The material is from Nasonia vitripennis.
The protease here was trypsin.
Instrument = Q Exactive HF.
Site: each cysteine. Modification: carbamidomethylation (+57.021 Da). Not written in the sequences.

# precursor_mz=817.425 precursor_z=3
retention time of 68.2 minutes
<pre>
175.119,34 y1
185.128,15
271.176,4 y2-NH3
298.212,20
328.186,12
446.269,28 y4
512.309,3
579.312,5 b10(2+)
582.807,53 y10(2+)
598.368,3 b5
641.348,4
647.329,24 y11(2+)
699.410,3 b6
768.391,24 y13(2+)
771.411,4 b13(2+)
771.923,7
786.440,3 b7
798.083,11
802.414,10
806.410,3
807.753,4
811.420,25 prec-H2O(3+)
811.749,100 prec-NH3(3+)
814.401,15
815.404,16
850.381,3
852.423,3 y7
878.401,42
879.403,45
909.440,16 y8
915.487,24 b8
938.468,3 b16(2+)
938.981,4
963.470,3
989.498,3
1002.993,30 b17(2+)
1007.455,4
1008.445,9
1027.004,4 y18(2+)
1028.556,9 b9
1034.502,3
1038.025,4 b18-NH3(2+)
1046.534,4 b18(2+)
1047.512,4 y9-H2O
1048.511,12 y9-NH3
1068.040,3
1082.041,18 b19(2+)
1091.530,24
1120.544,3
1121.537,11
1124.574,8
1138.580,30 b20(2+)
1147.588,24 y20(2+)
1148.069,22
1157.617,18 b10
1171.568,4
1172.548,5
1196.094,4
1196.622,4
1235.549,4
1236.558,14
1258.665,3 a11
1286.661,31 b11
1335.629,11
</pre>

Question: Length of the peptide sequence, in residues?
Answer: 21 residues in total.

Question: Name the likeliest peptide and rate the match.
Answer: RLQSLTSELEEVRGNYESALR (confident, 99%)
Apparently also in the isolation window: AILVDLEPGTM(+15.99)DSVR, charge 2, m/z 816.42; its peaks: b2 at 185.128, b3 at 298.212, b5 at 512.309, y8 at 878.401, y11 at 1235.549